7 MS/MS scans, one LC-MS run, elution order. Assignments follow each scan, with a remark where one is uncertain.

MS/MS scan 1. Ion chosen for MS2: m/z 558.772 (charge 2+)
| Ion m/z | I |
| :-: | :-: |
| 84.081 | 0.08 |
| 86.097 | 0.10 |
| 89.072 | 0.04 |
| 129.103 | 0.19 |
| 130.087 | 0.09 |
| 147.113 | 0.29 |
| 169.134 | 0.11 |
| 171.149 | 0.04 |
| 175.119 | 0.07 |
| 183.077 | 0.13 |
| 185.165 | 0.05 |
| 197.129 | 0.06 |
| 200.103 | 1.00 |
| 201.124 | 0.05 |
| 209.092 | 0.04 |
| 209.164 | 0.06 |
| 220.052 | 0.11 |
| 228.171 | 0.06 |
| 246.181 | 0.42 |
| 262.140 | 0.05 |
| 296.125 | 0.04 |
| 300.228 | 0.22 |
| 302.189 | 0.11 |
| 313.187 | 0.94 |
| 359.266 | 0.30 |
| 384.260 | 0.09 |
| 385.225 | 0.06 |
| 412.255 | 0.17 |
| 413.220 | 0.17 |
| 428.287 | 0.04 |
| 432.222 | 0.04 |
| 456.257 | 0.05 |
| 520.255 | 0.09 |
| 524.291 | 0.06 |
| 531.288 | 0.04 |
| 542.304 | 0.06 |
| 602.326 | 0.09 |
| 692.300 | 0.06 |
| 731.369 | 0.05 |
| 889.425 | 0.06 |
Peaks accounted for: y1 +R 175.119, y4 +DAA 432.222, y5 +V 531.288, y6 +A 602.326, y7 +E 731.369, b2-H2O 209.092, b3-H2O 296.125
Best match: EPSAEAVDAAR at M+1 - 90%
Modifications: none; Protein match: Apolipoprotein D (NLaz, M9PBN2); Location: 160-170; Taxon: Drosophila melanogaster

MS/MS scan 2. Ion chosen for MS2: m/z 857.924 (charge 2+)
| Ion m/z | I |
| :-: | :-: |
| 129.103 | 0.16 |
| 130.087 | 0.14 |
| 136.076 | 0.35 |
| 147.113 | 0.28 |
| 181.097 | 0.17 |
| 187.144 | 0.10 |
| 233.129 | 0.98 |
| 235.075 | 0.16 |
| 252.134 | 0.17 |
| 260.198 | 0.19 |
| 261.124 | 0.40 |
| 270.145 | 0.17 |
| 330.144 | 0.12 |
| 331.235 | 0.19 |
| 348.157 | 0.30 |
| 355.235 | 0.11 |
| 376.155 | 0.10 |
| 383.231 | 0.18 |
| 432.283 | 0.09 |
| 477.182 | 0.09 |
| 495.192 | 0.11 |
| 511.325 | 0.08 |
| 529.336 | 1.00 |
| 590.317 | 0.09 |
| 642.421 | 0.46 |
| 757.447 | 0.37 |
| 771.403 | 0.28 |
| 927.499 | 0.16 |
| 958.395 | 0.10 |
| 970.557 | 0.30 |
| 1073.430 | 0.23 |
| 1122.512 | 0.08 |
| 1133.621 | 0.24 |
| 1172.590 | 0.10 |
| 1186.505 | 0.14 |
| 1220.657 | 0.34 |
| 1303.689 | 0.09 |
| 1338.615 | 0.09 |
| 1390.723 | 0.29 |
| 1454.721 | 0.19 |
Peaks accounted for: y1 +K 147.113, y2 +I 260.198, y3 +A 331.235, y4 +T 432.283, y5 +P 529.336, y6 +L 642.421, y7 +D 757.447, y9 +NV 970.557, y10 +Y 1133.621, y11 +S 1220.657, y13 +SM[+15.9949] 1454.721, b2 +PY 261.124, b3 +S 348.157, b4 +M[+15.9949] 495.192, b8 958.395, b9 +D 1073.430, b10 +L 1186.505, y1-H2O 129.103, y1-NH3 130.087, y5-H2O 511.325, y12-CH4SO 1303.689, y13-CH4SO 1390.723, b3-H2O 330.144, b4-H2O 477.182, b10-CH4SO 1122.512, a2 233.129, int SM[+15.9949] 235.075, int PTA-H2O 252.134, int PTA 270.145, int LPTA 383.231, Y immonium 136.076
Best match: PYSM[+15.9949]SYNVDLPTAIK - 99%
Modifications: oxidation on M4

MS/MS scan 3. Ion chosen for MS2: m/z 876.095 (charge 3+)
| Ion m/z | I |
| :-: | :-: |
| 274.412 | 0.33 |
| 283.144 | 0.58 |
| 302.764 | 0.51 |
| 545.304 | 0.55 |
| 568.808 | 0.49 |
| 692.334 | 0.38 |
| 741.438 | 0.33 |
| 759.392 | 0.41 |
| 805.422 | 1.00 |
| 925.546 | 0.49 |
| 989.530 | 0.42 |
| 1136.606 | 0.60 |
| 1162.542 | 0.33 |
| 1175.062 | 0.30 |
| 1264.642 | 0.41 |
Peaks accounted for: y5 545.304, y6 +M[+15.9949] 692.334, y7 +I 805.422, y9 +AL 989.530, y9-CH4SO 925.546, y21-NH3++ 1175.062
Best match: EEQNFISANEIDNMALIM[+15.9949]PTATR at M+2 - 50%

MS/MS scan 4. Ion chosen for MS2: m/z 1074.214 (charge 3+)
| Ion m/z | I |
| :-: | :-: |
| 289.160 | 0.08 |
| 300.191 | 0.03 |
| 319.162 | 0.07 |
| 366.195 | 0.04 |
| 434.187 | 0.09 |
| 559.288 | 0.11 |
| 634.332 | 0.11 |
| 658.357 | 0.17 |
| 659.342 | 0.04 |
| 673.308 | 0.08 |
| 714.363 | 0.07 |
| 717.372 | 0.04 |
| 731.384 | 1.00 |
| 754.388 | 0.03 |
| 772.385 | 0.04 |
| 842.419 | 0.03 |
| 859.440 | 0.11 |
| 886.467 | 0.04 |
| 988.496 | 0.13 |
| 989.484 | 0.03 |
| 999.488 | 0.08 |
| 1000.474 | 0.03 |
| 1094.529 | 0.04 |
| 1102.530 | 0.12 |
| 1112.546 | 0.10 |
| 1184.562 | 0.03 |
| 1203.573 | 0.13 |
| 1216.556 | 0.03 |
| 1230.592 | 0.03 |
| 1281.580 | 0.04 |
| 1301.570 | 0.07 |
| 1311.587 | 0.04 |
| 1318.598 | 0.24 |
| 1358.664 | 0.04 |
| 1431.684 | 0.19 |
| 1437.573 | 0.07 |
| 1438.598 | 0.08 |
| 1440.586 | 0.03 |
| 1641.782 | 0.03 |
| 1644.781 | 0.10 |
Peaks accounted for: y2 +NR 289.160, y5 +PTF 634.332, y6 +P 731.384, y6++ 366.195, y7 +Q 859.440, y8 +E 988.496, y9 +N 1102.530, y10 +T 1203.573, y11 +D 1318.598, y12 +I 1431.684, y14 +NV 1644.781, b8 673.308, b9 +V 772.385, y6-NH3 714.363, y7-NH3 842.419, y11-NH3 1301.570, b9-H2O 754.388, b12-H2O 999.488, b13-H2O 1112.546, int PSFLN 559.288, int PSFLNV 658.357
Best match: ALSDGSAAVGSTIPSFLNVIDTNEQPPTFNR at M+2 - 90%
Modifications: none; Protein match: V-type proton ATPase subunit a (Vha100-2, Q9VE75); Location: 336-366; Taxon: Drosophila melanogaster

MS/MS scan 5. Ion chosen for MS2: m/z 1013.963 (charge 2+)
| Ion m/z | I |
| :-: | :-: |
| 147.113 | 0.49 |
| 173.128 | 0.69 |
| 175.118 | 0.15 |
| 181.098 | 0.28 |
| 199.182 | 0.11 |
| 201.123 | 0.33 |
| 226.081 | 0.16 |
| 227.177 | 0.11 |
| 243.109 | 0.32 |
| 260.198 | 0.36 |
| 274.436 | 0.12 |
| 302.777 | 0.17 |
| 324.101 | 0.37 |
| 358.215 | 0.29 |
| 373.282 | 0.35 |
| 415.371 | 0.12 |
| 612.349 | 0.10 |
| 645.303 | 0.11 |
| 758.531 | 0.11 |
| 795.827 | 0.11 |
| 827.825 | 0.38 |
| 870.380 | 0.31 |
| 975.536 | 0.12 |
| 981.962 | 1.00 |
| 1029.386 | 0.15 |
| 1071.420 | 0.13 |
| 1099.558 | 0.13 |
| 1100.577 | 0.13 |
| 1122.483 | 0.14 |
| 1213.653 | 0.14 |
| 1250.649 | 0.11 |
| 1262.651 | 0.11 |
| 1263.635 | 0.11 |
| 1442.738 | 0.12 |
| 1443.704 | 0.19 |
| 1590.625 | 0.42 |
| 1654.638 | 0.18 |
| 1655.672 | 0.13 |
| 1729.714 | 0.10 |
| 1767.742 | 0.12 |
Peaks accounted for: y1 +K 147.113, y2 +I 260.198, y3 +L 373.282, y13 1443.704, b2 +YC[+57.0215] 324.101, b9 1071.420, b14 1654.638, b15 +L 1767.742, parent-CH4SO++ 981.962
Best match: YC[+57.0215]M[+15.9949]IGDSLDEAFVDLIK with a sodium ion in place of a proton (+21.982 Da) (unlocalised) - 40%

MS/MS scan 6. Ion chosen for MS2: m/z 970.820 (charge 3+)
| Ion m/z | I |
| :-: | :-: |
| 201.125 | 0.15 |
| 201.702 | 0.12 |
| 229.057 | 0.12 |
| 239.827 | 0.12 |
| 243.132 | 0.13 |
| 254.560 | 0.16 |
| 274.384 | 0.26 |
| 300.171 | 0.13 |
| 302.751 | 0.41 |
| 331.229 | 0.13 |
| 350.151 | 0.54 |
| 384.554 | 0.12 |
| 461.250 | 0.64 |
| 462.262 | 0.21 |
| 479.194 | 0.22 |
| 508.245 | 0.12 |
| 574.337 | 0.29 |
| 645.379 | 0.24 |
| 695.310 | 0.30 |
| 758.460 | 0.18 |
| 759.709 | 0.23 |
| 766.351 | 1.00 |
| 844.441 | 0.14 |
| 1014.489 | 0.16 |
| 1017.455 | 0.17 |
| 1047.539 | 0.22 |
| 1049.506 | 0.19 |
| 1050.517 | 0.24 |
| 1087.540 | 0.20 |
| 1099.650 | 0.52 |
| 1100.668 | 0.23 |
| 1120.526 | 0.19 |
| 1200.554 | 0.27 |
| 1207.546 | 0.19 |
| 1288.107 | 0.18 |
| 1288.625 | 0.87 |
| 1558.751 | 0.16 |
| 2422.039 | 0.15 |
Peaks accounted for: y3 +WQK 461.250, y4 +L 574.337, y5 +A 645.379, y6 +L 758.460, y9 +LEV 1099.650, b6 695.310, b7 +A 766.351, b10 +PSV 1049.506, b11 +A 1120.526, b20-H2O++ 1017.455, b10 13C 1050.517
Best match: HQNSEVAPSVASSDDDGILEVLALWQK at M+2 - 90%
Modifications: none; Protein match: Muscle-specific protein 300 kDa (Msp300, M9MRD1); Location: 11040-11066; Taxon: Drosophila melanogaster

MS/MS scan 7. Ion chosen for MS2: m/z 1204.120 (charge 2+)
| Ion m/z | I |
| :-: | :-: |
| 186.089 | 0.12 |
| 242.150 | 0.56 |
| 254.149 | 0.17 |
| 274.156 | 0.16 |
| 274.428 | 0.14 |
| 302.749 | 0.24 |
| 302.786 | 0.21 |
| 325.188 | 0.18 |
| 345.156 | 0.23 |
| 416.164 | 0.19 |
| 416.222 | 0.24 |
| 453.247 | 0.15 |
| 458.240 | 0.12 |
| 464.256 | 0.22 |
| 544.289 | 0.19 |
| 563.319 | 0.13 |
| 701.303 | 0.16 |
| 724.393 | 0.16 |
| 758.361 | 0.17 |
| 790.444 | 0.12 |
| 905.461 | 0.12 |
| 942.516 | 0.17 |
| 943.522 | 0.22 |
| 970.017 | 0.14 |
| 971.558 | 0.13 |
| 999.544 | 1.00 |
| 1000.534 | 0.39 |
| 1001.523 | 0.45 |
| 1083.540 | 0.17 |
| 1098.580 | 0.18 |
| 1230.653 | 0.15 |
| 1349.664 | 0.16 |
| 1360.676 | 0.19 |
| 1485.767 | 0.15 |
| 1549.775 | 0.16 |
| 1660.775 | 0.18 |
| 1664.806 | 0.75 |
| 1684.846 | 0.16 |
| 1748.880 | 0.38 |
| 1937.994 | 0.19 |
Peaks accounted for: y4 464.256, y5 +V 563.319, y7 +NL 790.444, y8 +D 905.461, y12 1349.664, y14 +SI 1549.775, y16 +AQ 1748.880, y19++ +PGV 1001.523, b2 +IQ 242.150, y9-H2O 1000.534, int PGV 254.149, int PGVA 325.188, int PGVAQ 453.247
Best match: IQYPGVAQSIESDIDNLVGM[+15.9949]LK at M+1 - 90%
Modifications: oxidation on M20; Protein match: Coenzyme Q8 (Coq8, Q9VYI6); Location: 377-398; Taxon: Drosophila melanogaster

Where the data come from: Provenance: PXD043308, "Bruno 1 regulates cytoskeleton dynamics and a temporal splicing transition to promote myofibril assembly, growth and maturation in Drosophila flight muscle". Taxonomy: Drosophila melanogaster. Recorded for this sample: material: flight muscle. Proteins were cut into peptides with trypsin. Mass spectrometer Q Exactive HF, fragmentation HCD.